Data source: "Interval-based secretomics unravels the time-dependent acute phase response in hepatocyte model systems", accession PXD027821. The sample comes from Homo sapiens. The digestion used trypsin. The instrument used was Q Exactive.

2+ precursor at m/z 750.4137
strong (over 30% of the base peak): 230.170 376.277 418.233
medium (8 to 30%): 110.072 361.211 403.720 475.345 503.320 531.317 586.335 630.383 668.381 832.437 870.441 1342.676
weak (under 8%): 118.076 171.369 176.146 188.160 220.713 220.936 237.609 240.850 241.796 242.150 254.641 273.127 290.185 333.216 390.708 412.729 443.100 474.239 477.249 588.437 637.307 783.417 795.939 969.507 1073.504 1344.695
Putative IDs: {"(tmt)-MGIVSDYEK(tmt)": "99%"}
PTMs: a TMT 6/10/11-plex tag on the N-terminus and a TMT 6/10/11-plex tag on K9
Elemental formula: C61[13C]8H112N12[15N]2O20S
Calculated mass: 1498.8107 Da
Precursor mass error: +1.4 ppm
Intensity explained: 65%
Bonds covered: 7 of 8
Organism: Homo sapiens
Precursor neutral mass: 1498.813 Da
Residues whose order the peaks leave open: Y7-E8
Peak identities: 230.170 tag ion, 333.216 a1, 361.211 b1, 376.277 y1, 418.233 b2, 503.320 a3, 531.317 b3, 630.383 b4, 668.381 y3, 783.417 y4, 832.437 b6, 870.441 y5, 969.507 y6